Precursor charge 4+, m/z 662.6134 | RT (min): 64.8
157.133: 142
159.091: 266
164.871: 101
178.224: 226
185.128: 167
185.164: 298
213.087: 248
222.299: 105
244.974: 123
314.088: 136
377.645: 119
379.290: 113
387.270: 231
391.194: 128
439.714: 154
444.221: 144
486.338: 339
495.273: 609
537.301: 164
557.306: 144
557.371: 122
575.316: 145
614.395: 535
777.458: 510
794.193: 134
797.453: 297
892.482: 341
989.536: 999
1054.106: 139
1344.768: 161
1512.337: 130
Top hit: IATFAAPDKPVIFWTPDYGAVIVR (0.90)
Mods: none
Elemental formula: C128H191N29O32
Theoretical neutral mass: 2646.4210 Da
Share of listed intensity explained: 68%
Protein match: LGFP repeat protein (MSMEG_2739, A0QVY4)
Taxon: Mycolicibacterium smegmatis
Peak identities: [(157.133, "a2"), (159.091, "immonium W"), (185.128, "b2"), (213.087, "internal PD"), (387.270, "y3"), (391.194, "internal ATFA"), (486.338, "y4"), (495.273, "y9++"), (537.301, "internal PDKPV"), (557.306, "b6-H2O"), (557.371, "y5"), (575.316, "b6"), (614.395, "y6"), (777.458, "y7"), (892.482, "y8"), (989.536, "y9")]

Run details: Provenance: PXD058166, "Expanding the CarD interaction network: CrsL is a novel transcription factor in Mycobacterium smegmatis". The sample was sourced from Mycolicibacterium smegmatis. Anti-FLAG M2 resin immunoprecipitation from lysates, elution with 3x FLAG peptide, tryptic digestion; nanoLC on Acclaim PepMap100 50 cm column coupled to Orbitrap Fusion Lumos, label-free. Sample conditions: material: cells; genotype: wild type (untagged); time: stationary phase (24 h); medium: Middlebrook 7H9 with 0.2% glycerol and 0.05% Tween 80; extract: anti-FLAG immunoprecipitation eluate. The digest was prepared with trypsin. The mass spectrometer used was Orbitrap Fusion Lumos, with HCD as the fragmentation method.